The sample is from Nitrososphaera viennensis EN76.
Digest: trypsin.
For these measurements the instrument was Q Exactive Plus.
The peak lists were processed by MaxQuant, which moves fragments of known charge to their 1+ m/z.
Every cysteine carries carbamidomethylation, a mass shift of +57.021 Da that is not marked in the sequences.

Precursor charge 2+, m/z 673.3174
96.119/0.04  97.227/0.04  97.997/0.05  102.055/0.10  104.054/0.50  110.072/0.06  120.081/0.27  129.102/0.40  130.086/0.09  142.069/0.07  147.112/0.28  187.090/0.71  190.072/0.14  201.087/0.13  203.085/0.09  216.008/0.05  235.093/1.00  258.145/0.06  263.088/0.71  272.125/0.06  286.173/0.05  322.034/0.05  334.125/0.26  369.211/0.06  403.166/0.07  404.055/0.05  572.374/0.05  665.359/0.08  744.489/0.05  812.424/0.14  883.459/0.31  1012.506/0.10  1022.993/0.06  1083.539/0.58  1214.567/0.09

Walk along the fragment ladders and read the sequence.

The neutral mass is 1344.620 Da for the 2+ precursor at m/z 673.3174.

We read the y series from the C-terminus, starting from water plus a proton (19.018):
y1 147.112: +128.094 = K
y ion 665.359: +518.247 = unidentified residues
y ion 812.424: +147.065 = F
y ion 883.459: +71.035 = A
y ion 1012.506: +129.047 = E
y ion 1083.539: +71.033 = A
y ion 1214.567: +131.028 = M
Interval from the last y ion to the full peptide (MH+): 131.06 = M

Here is the b series, read from the N-terminus and starting from a proton (1.007):
b2 263.088: +262.081 = possibly D + F, or D + M(+15.99), or M + M
b3 334.125: +71.037 = A

That gives MMAEAF<gap 518.247>K; these steps do not settle the rest.

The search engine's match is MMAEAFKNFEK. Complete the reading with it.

- KNFE: calculated 518.249, observed 518.247
The peptide's calculated mass is 1344.621 Da.

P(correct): 0.99
Interpreted peaks:
102.055 → imm E
104.054 → imm M
120.081 → imm F
129.102 → y1-H2O
130.086 → y1-NH3
147.112 → y1
201.087 → int(AE)
203.085 → int(MA)
235.093 → a2
258.145 → y2-H2O
263.088 → b2
272.125 → int(AEA)
334.125 → b3
403.166 → int(MAEA)
665.359 → y5
812.424 → y6
883.459 → y7
1012.506 → y8
1083.539 → y9
1214.567 → y10